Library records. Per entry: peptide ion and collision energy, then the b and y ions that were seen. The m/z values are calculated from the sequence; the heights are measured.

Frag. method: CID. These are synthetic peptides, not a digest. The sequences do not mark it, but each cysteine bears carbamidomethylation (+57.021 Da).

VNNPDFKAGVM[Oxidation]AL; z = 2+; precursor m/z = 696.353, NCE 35
214.119 11.0 (b2+)
328.162 17.0 (b3+)
350.174 12.0 (y3+)
408.206 1.0 (b7++)
449.243 2.0 (y4+)
506.264 5.0 (y5+)
532.776 11.0 (y10++)
540.241 7.0 (b5+)
577.301 14.0 (y6+)
589.797 68.0 (y11++)
595.287 21.0 (b11++)
630.806 36.0 (b12++)
646.819 7.0 (y12++)
687.310 23.0 (b6+)
705.396 15.0 (y7+)
815.405 9.0 (b7+)
852.465 16.0 (y8+)
886.442 11.0 (b8+)
943.463 4.0 (b9+)
967.492 7.0 (y9+)
1042.532 20.0 (b10+)
1064.544 100.0 (y10+)
1178.587 16.0 (y11+)
1189.567 3.0 (b11+)

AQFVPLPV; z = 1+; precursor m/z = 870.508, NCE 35
347.171 6.0 (b3+)
425.276 65.0 (y4+)
446.240 11.0 (b4+)
524.344 4.0 (y5+)
656.377 100.0 (b6+)
671.413 7.0 (y6+)
753.429 42.0 (b7+)
799.471 1.0 (y7+)

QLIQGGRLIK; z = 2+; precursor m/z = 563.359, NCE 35
242.150 25.0 (b2+)
355.234 37.5 (b3+)
377.222 25.0 (b7++)
433.764 37.5 (b8++)
442.787 50.0 (y8++)
483.293 12.5 (b4+)
490.306 62.5 (b9++)
499.329 75.0 (y9++)
529.382 12.5 (y4+)
540.314 62.5 (b5+)
643.425 75.0 (y6+)
753.437 25.0 (b7+)
771.484 100.0 (y7+)
866.521 25.0 (b8+)
884.568 62.5 (y8+)
979.605 62.5 (b9+)
997.652 25.0 (y9+)

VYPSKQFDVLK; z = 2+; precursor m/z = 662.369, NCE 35
263.139 3.0 (b2+)
359.265 4.0 (y3+)
439.261 1.0 (y7++)
474.292 1.0 (y4+)
483.240 1.0 (b8++)
531.303 100.0 (y9++)
612.835 8.0 (y10++)
621.361 1.0 (y5+)
703.377 3.0 (b6+)
749.419 3.0 (y6+)
877.514 2.0 (y7+)
964.546 1.0 (y8+)
965.473 4.0 (b8+)
1061.599 16.0 (y9+)

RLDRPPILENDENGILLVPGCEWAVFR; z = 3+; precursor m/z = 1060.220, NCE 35
368.217 3.0 (b6++)
385.219 17.0 (b3+)
421.256 1.0 (y3+)
481.301 3.0 (b8++)
492.293 1.0 (y4+)
541.320 8.0 (b4+)
545.822 11.0 (b9++)
561.263 1.0 (y9++)
602.844 3.0 (b10++)
660.357 47.0 (b11++)
678.372 13.0 (y5+)
724.878 12.0 (b12++)
780.424 3.0 (y13++)
781.900 6.0 (b13++)
807.415 1.0 (y6+)
810.410 10.0 (b14++)
866.952 15.0 (b15++)
923.495 21.0 (b16++)
961.594 1.0 (b8+)
967.445 5.0 (y7+)
980.037 50.0 (b17++)
1024.467 9.0 (y8+)
1029.571 72.0 (b18++)
1045.012 1.0 (y18++)
1090.637 2.0 (b9+)
1121.520 100.0 (y9+)
1186.623 2.0 (b21++)
1204.680 1.0 (b10+)
1220.588 18.0 (y10+)
1222.618 4.0 (y21++)
1251.145 16.0 (b22++)
1319.707 13.0 (b11+)
1333.672 16.0 (y11+)
1344.184 2.0 (b23++)
1379.703 4.0 (b24++)
1397.721 60.0 (y24++)
1429.237 6.0 (b25++)
1446.756 18.0 (y12+)
1448.749 5.0 (b12+)
1455.234 3.0 (y25++)
1502.771 8.0 (b26++)
1511.776 5.0 (y26++)
1559.840 3.0 (y13+)
1616.862 3.0 (y14+)
1730.905 5.0 (y15+)
1732.898 3.0 (b15+)
1859.947 20.0 (y16+)

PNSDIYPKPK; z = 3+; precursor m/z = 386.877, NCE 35
212.103 4.0 (b2+)
235.160 14.0 (y4++)
244.166 8.0 (y2+)
299.135 2.0 (b3+)
316.692 11.0 (y5++)
372.261 4.0 (y3+)
373.234 21.0 (y6++)
414.162 26.0 (b4+)
458.232 1.0 (b8++)
469.313 100.0 (y4+)
474.263 9.0 (y8++)
506.759 1.0 (b9++)
527.246 64.0 (b5+)
531.285 15.0 (y9++)
632.377 6.0 (y5+)
690.309 4.0 (b6+)

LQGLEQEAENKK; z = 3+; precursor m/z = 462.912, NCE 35
242.150 7.0 (b2+)
423.719 1.0 (y7++)
488.241 2.0 (y8++)
544.783 2.0 (y9++)
573.293 100.0 (y10++)
637.323 12.0 (y11++)